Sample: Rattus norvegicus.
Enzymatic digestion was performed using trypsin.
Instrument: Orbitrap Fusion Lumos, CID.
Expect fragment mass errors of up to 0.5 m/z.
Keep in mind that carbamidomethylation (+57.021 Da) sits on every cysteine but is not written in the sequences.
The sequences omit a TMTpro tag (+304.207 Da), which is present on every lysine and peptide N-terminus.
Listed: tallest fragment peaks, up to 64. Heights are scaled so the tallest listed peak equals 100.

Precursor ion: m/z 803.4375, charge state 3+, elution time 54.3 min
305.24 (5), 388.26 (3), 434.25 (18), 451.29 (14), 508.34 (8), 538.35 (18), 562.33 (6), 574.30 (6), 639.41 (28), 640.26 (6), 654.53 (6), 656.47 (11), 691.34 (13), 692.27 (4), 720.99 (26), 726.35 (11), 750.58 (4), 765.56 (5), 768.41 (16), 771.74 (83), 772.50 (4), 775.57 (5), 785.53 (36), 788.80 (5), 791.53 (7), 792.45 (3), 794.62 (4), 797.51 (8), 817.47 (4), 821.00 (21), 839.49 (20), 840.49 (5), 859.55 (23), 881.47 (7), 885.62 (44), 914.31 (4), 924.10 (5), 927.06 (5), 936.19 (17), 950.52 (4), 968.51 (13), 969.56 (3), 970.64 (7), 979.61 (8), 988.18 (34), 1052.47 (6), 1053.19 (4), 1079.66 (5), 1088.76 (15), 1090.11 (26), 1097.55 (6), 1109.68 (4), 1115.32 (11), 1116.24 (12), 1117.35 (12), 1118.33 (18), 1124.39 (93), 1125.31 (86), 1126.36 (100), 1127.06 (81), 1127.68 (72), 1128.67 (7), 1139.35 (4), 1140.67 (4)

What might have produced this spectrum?
EGAETSKEEAETSK [0.99]

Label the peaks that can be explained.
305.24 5 unassigned
388.26 3 unassigned
434.25 18 b1+
451.29 14 y1+
508.34 8 unassigned
538.35 18 y2+
562.33 6 b3+
574.30 6 unassigned
639.41 28 y3+
640.26 6 y3+ 13C
654.53 6 unassigned
656.47 11 b7++
691.34 13 b4+
692.27 4 b4+ 13C
720.99 26 b8++
726.35 11 unassigned
750.58 4 unassigned
765.56 5 y8++
768.41 16 y4+
771.74 83 unassigned
772.50 4 unassigned
775.57 5 unassigned
785.53 36 b9++
788.80 5 unassigned
791.53 7 unassigned
792.45 3 unassigned
794.62 4 unassigned
797.51 8 p-H2O+++
817.47 4 unassigned
821.00 21 b10++
839.49 20 y5+
840.49 5 y5+ 13C
859.55 23 y10++
881.47 7 unassigned
885.62 44 b11++
914.31 4 unassigned
924.10 5 y11++
927.06 5 unassigned
936.19 17 b12++
950.52 4 unassigned
968.51 13 y6+
969.56 3 y6+ 13C
970.64 7 unassigned
979.61 8 unassigned
988.18 34 y13++
1052.47 6 unassigned
1053.19 4 unassigned
1079.66 5 unassigned
1088.76 15 unassigned
1090.11 26 unassigned
1097.55 6 y7+
1109.68 4 unassigned
1115.32 11 unassigned
1116.24 12 unassigned
1117.35 12 unassigned
1118.33 18 unassigned
1124.39 93 unassigned
1125.31 86 unassigned
1126.36 100 unassigned
1127.06 81 unassigned
1127.68 72 unassigned
1128.67 7 unassigned
1139.35 4 unassigned
1140.67 4 unassigned